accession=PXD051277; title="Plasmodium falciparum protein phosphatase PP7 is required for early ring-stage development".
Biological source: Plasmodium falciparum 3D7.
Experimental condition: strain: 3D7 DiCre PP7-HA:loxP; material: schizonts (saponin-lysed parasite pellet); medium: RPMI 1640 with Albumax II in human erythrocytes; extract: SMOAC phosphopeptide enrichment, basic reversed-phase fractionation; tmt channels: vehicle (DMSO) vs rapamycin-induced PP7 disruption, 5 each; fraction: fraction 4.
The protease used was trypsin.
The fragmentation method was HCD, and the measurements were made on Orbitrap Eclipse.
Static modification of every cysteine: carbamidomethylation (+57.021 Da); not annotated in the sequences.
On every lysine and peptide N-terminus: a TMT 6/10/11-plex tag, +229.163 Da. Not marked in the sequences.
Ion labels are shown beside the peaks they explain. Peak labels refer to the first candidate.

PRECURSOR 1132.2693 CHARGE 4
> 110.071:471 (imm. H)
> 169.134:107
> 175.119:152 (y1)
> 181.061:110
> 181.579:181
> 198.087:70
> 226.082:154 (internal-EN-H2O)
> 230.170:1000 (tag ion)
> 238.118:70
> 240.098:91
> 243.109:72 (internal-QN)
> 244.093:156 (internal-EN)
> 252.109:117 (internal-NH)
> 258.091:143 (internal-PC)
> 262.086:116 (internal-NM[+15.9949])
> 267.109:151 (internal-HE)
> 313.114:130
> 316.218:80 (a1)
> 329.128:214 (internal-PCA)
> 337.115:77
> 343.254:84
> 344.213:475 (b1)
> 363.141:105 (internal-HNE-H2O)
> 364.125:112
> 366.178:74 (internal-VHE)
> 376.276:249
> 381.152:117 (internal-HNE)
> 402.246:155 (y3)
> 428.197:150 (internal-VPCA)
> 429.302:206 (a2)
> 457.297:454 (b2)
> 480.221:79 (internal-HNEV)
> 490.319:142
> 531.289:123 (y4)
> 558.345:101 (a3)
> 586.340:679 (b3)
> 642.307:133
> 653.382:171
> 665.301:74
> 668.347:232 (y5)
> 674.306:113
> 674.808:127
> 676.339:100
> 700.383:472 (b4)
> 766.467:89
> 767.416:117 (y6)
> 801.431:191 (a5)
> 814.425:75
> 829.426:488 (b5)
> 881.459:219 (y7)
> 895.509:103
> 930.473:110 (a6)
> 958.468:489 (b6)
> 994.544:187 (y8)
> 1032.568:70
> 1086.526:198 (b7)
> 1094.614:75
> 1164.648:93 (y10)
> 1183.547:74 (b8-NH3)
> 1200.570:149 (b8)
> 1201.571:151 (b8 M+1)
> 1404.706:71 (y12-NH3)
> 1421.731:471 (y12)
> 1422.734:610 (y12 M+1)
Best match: NIENEEQNM[+15.9949]LINS[+79.9663]EIENDGNHNEVPCAVINVHENIR
Reliability: 0.90
PTMs: oxidation on M9 and phosphorylation on S13; Molecular formula: C180[13C]4H295N55[15N]O71PS2; Theoretical neutral mass: 4525.0478 Da; Explained intensity: 79%; Bonds covered: 17 of 35; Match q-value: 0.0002; Species: Plasmodium falciparum; Neutral mass: 4525.048 Da